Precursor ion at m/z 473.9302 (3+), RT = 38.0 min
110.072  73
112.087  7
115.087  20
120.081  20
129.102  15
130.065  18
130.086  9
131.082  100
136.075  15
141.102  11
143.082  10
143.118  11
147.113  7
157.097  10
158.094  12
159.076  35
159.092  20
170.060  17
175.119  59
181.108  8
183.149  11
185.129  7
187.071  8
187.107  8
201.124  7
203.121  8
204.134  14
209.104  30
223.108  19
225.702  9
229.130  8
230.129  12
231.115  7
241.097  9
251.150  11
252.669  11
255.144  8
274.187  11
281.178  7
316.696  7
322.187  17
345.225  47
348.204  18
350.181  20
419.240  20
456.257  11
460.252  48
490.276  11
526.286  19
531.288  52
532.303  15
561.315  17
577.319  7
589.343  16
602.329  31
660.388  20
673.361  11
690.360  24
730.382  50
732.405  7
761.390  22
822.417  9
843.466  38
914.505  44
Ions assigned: 175.119 -> y1 +R; 274.187 -> y2 +V; 345.225 -> y3 +A; 460.252 -> y4 +D; 531.288 -> y5 +A; 602.329 -> y6 +A; 673.361 -> y7 +A; 730.382 -> y8 +G; 843.466 -> y9 +L; 914.505 -> y10 +A; 526.286 -> y11²⁺ +H; 159.076 -> b2 +SA; 158.094 -> y1-NH3; 131.082 -> a2; 115.087 -> int(AA-CO); 143.082 -> int(AA); 181.108 -> int(HA-CO); 185.129 -> int(AL); 187.071 -> int(AD); 209.104 -> int(HA); 251.150 -> int(LH); 322.187 -> int(LHA); 348.204 -> int(PLH); 419.240 -> int(APLH); 589.343 -> int(PLHALG); 110.072 -> H immonium; 112.087 -> R-NH3 immonium
Suggested sequence: SAPLHALGAAADAVR
Reliability: 99%
Mods: none
Theoretical neutral mass: 1418.7630 Da
Precursor error: +4.1 ppm
Cleavages seen: 12 of 14
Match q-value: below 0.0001
Protein match: Cyclic dehypoxanthine futalosine synthase (mqnC, A0ABY6I9P9)
Position in protein: 31-45
Taxon: Streptomyces peucetius
Neutral mass: 1418.769 Da
Order not fixed by the main ion series: S1-A2, P3-L4

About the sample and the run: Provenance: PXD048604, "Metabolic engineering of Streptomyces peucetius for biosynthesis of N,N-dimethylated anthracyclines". This sample is of Streptomyces peucetius subsp. caesius origin. Peptides were produced with trypsin as the protease. Instrument: Q Exactive HF, HCD.